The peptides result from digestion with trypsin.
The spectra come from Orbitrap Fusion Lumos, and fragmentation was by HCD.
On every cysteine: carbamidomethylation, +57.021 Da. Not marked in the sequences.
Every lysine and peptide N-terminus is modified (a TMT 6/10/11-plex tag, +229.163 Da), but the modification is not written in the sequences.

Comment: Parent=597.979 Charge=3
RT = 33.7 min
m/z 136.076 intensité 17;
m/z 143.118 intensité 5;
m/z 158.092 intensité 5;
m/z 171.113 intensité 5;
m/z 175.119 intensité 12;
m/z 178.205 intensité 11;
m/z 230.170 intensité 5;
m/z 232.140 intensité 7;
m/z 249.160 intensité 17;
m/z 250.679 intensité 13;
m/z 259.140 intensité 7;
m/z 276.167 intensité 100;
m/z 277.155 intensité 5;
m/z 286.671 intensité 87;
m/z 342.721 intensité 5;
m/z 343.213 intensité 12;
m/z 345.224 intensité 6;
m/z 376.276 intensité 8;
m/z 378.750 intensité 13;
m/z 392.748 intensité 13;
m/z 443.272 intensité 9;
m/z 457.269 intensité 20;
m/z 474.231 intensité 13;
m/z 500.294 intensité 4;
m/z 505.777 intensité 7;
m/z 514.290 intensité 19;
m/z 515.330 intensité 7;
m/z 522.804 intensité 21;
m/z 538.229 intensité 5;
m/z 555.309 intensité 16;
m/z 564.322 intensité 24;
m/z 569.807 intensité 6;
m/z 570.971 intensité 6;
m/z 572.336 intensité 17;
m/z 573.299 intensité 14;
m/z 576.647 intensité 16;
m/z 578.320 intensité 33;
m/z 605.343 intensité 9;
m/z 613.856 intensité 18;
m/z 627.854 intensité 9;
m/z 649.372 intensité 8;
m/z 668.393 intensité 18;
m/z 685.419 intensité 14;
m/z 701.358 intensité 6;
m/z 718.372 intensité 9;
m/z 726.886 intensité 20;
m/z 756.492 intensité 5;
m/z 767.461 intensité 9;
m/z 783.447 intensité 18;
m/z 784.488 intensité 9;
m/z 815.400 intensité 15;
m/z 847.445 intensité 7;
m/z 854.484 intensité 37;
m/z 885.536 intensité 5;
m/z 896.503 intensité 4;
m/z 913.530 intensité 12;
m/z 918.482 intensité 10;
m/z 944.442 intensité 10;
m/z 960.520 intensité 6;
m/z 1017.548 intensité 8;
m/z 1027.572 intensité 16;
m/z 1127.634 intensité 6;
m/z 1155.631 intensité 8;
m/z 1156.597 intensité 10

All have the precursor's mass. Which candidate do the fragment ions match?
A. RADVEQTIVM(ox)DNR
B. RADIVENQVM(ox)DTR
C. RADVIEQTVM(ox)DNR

Option: B; peptide: RADIVENQVM(ox)DTR. Ion matches (b and y): 3 for A, 16 for B and 7 for C.

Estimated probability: 99%
Assigned peaks:
- y1-17, 158.092
- y1, 175.119
- tag ion, 230.170
- y2-17, 259.140
- y2, 276.167
- b3^2, 286.671
- b4^2, 343.213
- b5^2, 392.748
- b6^2, 457.269
- y4-64, 474.231
- b7-17^2, 505.777
- b7^2, 514.290
- y4, 538.229
- b3-17, 555.309
- b8-17^2, 569.807
- b3, 572.336
- y5-64, 573.299
- p-64^3, 576.647
- b8^2, 578.320
- b9^2, 627.854
- b4-17, 668.393
- b4, 685.419
- y6-64, 701.358
- a5, 756.492
- b5-17, 767.461
- b5, 784.488
- y7-64, 815.400
- a6, 885.536
- b6-17, 896.503
- b6, 913.530
- y8-64, 944.442
- b7, 1027.572
- a8, 1127.634
- b8, 1155.631
- y10-64, 1156.597